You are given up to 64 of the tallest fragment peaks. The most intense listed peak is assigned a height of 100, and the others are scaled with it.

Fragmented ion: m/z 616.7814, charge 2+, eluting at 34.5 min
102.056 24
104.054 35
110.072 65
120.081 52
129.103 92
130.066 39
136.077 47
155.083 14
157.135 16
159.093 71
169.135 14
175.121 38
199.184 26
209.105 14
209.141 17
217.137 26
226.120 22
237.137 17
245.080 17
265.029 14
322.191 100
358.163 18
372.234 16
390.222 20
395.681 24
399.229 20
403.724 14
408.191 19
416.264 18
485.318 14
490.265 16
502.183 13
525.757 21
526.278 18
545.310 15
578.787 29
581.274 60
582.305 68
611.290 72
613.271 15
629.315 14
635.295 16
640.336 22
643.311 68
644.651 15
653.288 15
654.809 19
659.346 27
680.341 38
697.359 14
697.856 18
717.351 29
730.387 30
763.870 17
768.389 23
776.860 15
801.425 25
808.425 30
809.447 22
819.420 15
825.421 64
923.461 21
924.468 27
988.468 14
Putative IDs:
- EDYGWYMLR: probable
Formula: C57H77N13O16S
Calculated monoisotopic mass: 1231.5332 Da
Error: +12.2 ppm
Intensity explained: 22%
Backbone bonds with an ion: 5 of 8
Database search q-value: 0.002
Source protein: ParA family protein (C3Y92_19945, A0A4P6HVL2)
Location: 103-111
What each peak is:
m/z 175.121: y1
m/z 582.305: y4
m/z 768.389: y5
m/z 825.421: y6
m/z 988.468: y7
m/z 245.080: b2
m/z 102.056: a1
m/z 104.054: M immonium
m/z 136.077: Y immonium
m/z 159.093: W immonium
Probable co-eluting peptide: AHHFGHQLVEEFMVAANEAVAR, charge 4, m/z 616.56; its peaks: b2 209.105, y4 416.264, y5 545.310, y7 730.387, y8 801.425

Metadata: Experimental condition: material: cells; genotype: wild type; treatment: electron donor: ethanol; dose: 20 mM; medium: sulfate basal medium with cobalt and vitamin B12; time: mid-exponential phase. Peptides were generated by digestion with trypsin. Acquisition: HCD on Orbitrap Exploris 480.